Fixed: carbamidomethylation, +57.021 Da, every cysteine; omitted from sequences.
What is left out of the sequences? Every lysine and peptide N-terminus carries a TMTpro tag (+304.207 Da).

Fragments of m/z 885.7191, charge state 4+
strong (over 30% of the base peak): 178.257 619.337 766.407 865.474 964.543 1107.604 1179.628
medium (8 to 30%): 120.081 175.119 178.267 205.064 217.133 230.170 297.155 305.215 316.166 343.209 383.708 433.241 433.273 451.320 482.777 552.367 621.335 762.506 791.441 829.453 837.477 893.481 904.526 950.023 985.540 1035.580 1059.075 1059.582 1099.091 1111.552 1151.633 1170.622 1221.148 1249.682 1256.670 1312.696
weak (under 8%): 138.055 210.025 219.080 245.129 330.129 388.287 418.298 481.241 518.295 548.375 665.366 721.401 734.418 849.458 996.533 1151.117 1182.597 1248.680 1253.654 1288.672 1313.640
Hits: {"QGEFVVAM[Oxidation]GSPFALQNTITSGIVSSAQRPAR": "99%"}
Modifications: oxidation on M8; Elemental formula: C148[13C]7H252N42[15N]2O48S; Calculated mass: 3538.8527 Da; Error: -1.5 ppm; Bond coverage: 17 of 30; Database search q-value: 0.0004; Source protein: Serine protease HTRA2, mitochondrial (Htra2, Q9JIY5); Measured neutral mass: 3538.847 Da
What each peak is: y21++ 1107.604, b5+ 865.474, b4+ 766.407, b3+ 619.337, b6+ 964.543, y23++ 1179.628, y17++ 893.481, imm(F) 120.081, y19++ 985.540, y18++ 950.023, y25-CH4SO++ 1256.670, y20++ isotope 1059.582, int(PFA) 316.166, b7+ 1035.580, y16++ 829.453, y21-NH3++ 1099.091, y1+ 175.119, b1+ 433.273, y3+ 343.209, intact tag 305.215, y20++ 1059.075, y13-NH3+ 1312.696, int(PF-CO) 217.133, y23-H2O++ 1170.622, int(M[Oxidation]G) 205.064, a5+ 837.477, y25++ 1288.672, int(AM[Oxidation]) 219.080, int(PF) 245.129, y22++ 1151.117, y13++ 665.366

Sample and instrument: Species of origin: Mus musculus. The digesting enzyme was trypsin. Measured on Orbitrap Fusion Lumos (HCD).